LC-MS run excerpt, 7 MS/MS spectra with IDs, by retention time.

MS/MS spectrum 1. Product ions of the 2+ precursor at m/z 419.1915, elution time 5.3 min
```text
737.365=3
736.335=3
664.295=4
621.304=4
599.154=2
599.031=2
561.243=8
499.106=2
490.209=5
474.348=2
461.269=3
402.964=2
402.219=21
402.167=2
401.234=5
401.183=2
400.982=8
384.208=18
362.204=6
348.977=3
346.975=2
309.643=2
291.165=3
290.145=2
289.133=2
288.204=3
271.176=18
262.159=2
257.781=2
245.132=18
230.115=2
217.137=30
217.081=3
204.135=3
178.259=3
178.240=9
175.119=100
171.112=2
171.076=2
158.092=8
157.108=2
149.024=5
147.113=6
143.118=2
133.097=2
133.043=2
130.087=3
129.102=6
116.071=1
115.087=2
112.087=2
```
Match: TDC[+57.0215]VASGK
Chance of being right: 90%
Neutral mass: 836.368 Da
Marked peaks: 147.113 = y1 | 204.135 = y2 | 291.165 = y3 | 362.204 = y4 | 461.269 = y5 | 621.304 = y6 | 736.335 = y7 | 217.081 = b2 | 129.102 = y1-H2O | 130.087 = y1-NH3 | 133.043 = immonium C(cam)

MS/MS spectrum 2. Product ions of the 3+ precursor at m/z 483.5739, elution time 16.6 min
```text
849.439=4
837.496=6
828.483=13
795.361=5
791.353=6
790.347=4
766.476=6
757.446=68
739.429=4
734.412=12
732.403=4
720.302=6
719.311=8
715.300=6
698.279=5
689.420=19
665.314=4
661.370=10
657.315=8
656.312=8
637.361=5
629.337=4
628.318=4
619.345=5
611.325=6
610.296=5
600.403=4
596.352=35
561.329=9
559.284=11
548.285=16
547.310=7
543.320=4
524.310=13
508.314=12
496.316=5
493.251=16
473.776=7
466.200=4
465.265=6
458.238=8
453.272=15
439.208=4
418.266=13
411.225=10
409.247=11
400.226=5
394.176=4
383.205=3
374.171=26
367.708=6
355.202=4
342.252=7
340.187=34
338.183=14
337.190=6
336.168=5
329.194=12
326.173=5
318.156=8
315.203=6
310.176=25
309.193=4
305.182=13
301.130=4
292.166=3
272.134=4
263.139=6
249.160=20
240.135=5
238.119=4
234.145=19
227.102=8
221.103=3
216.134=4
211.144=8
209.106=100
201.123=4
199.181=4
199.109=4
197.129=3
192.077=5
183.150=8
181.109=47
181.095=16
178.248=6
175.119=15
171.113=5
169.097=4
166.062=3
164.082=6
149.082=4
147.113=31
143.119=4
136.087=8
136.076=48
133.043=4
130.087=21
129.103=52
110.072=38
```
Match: GGNNEKDPEVVYK
Chance of being right: 99%
Neutral mass: 1447.700 Da
Marked peaks: 147.113 = y1 | 310.176 = y2 | 409.247 = y3 | 508.314 = y4 | 637.361 = y5 | 734.412 = y6 | 367.708 = y6(2+) | 849.439 = y7 | 715.300 = b7 | 129.103 = y1-H2O | 130.087 = y1-NH3 | 292.166 = y2-H2O | 619.345 = y5-H2O | 698.279 = b7-NH3 | 136.076 = immonium Y
Likely co-fragmented peptide: AHAGGVYAC[+57.0215]TEGPR (3+), giving 175.119 = y1 | 209.106 = b2 | 329.194 = y3 | 458.238 = y4 | 493.251 = b6 | 559.284 = y5 | 656.312 = b7 | 719.311 = y6 | 790.347 = y7

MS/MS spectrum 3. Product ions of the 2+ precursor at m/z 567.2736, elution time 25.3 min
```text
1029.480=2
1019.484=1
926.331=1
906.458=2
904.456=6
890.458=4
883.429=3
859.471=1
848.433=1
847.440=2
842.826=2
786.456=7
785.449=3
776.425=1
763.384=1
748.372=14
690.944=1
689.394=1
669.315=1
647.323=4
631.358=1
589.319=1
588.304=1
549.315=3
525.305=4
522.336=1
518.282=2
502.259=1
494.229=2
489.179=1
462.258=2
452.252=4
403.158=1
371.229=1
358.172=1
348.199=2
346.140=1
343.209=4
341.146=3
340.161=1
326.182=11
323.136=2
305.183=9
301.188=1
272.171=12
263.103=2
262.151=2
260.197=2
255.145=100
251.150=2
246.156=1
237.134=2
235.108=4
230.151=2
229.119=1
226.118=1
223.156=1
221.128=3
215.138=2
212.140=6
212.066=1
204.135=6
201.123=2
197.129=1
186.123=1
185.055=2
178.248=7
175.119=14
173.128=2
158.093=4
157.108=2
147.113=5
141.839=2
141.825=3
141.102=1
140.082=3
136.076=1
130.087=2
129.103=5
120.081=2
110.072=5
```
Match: NDGVTEEELK
Chance of being right: 90%
Neutral mass: 1132.533 Da
Marked peaks: 147.113 = y1 | 260.197 = y2 | 518.282 = y4 | 647.323 = y5 | 748.372 = y6 | 847.440 = y7 | 904.456 = y8 | 1019.484 = y9 | 129.103 = y1-H2O | 130.087 = y1-NH3 | 371.229 = y3-H2O | 212.066 = b2-H2O

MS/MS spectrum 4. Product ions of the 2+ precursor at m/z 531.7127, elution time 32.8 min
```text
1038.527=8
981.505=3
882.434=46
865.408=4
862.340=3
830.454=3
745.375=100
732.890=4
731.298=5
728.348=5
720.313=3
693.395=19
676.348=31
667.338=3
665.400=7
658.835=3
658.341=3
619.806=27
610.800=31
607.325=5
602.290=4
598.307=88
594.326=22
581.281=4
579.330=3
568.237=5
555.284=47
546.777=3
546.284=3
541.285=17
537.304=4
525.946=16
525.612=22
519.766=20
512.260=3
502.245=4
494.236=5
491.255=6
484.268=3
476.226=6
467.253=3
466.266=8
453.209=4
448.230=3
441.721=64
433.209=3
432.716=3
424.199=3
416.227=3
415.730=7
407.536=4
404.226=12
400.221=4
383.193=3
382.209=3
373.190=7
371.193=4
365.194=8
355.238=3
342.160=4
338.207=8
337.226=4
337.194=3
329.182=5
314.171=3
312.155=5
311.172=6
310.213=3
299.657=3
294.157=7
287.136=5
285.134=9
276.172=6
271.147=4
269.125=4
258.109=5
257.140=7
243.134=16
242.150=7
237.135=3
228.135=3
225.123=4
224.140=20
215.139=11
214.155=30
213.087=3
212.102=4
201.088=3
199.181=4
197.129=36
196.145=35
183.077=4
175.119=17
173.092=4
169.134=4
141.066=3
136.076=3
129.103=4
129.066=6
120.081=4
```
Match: EAMYDYDR
Chance of being right: 90%
Neutral mass: 1061.411 Da
Marked peaks: 175.119 = y1 | 453.209 = y3 | 568.237 = y4 | 731.298 = y5 | 862.340 = y6 | 201.088 = b2 | 183.077 = b2-H2O | 173.092 = a2 | 136.076 = immonium Y

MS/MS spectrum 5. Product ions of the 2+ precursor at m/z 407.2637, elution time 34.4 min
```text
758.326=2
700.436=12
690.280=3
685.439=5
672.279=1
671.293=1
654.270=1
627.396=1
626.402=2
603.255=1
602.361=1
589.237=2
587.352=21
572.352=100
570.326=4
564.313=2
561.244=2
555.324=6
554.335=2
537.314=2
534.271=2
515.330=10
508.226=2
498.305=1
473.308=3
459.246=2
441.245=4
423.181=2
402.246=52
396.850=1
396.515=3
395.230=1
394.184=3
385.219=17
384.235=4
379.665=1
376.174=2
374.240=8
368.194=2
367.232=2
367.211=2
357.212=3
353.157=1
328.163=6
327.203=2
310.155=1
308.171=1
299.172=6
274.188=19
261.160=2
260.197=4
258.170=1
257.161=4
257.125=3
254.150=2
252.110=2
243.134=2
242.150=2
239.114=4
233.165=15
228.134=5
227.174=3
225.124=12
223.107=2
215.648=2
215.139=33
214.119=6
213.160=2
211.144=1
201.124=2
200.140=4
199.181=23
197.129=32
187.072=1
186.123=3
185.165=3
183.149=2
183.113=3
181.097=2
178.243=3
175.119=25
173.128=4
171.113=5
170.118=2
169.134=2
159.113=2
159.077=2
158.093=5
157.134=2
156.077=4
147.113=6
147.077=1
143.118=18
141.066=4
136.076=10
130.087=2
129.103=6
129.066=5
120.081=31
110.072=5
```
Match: IINVNLK
Chance of being right: 90%
Neutral mass: 812.513 Da
Marked peaks: 147.113 = y1 | 260.197 = y2 | 374.240 = y3 | 473.308 = y4 | 587.352 = y5 | 700.436 = y6 | 227.174 = b2 | 554.335 = b5 | 129.103 = y1-H2O | 130.087 = y1-NH3 | 357.212 = y3-NH3 | 570.326 = y5-NH3 | 199.181 = a2

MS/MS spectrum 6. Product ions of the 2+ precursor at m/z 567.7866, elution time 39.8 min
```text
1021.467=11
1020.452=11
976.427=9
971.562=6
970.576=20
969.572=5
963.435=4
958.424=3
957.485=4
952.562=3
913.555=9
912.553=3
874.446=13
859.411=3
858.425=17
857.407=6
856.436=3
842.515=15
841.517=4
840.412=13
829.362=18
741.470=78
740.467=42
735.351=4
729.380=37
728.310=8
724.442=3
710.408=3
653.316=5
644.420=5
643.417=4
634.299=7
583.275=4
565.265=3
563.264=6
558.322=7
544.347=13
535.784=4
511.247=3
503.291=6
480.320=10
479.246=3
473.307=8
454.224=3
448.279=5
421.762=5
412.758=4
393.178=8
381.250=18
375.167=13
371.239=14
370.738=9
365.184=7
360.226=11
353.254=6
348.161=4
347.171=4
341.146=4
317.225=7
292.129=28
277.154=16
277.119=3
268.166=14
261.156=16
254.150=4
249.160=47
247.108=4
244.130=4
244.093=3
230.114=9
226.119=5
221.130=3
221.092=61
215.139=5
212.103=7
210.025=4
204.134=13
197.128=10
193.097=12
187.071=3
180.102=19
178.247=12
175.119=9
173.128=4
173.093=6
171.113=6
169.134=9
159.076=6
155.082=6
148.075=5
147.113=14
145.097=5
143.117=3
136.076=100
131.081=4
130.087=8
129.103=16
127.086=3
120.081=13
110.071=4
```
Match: IM[+15.9949]QENWIGK
Chance of being right: 90%
Neutral mass: 1133.559 Da
Marked peaks: 147.113 = y1 | 204.134 = y2 | 503.291 = y4 | 874.446 = y7 | 1021.467 = y8 | 511.247 = y8(2+) | 129.103 = y1-H2O | 130.087 = y1-NH3 | 365.184 = y6-NH3(2+) | 856.436 = y7-H2O | 857.407 = y7-NH3 | 957.485 = y8-CH4SO | 479.246 = y8-CH4SO(2+) | 197.128 = b2-CH4SO | 535.784 = prec-CH4SO(2+)
Likely co-fragmented peptide: YGATPVALVNK (2+), giving 221.092 = b2 | 261.156 = y2 | 292.129 = b3 | 360.226 = y3 | 393.178 = b4 | 473.307 = y4 | 544.347 = y5 | 643.417 = y6 | 740.467 = y7 | 841.517 = y8 | 912.553 = y9 | 969.572 = y10

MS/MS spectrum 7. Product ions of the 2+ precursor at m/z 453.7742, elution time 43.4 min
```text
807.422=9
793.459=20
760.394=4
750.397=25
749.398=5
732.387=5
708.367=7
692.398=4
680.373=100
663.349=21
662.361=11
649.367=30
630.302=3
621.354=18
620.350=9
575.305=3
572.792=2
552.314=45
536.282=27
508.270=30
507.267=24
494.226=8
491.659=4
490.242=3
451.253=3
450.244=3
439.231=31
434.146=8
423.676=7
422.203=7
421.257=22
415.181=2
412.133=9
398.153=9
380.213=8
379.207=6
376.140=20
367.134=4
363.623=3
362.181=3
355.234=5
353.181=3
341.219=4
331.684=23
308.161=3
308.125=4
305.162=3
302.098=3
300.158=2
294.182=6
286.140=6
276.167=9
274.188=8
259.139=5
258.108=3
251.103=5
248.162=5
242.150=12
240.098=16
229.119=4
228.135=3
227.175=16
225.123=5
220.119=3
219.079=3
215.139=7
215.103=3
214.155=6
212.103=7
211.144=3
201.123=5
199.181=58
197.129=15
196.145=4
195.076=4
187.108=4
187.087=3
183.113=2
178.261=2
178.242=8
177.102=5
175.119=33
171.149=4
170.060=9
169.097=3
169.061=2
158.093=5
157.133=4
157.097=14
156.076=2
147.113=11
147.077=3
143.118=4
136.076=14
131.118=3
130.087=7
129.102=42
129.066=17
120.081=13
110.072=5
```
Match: LLQIYTR
Chance of being right: 99%
Neutral mass: 905.534 Da
Marked peaks: 175.119 = y1 | 276.167 = y2 | 439.231 = y3 | 552.314 = y4 | 680.373 = y5 | 793.459 = y6 | 227.175 = b2 | 355.234 = b3 | 158.093 = y1-NH3 | 259.139 = y2-NH3 | 422.203 = y3-NH3 | 662.361 = y5-H2O | 663.349 = y5-NH3 | 331.684 = y5-H2O(2+) | 199.181 = a2 | 136.076 = immonium Y
Likely co-fragmented peptide: GVEIGAGFR (2+), giving 157.097 = b2 | 286.140 = b3 | 379.207 = y3 | 450.244 = y4 | 507.267 = y5 | 620.350 = y6 | 749.398 = y7

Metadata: The sample under study is from Moorella thermoacetica ATCC 39073. Proteomics of the Moorella thermoacetica-CdS photosynthetic biohybrid system, aiming to clarify electron transport, CO2 fixation and energy production. Digestion of the proteins employed trypsin. The spectra come from Orbitrap Fusion Lumos, and fragmentation was by HCD.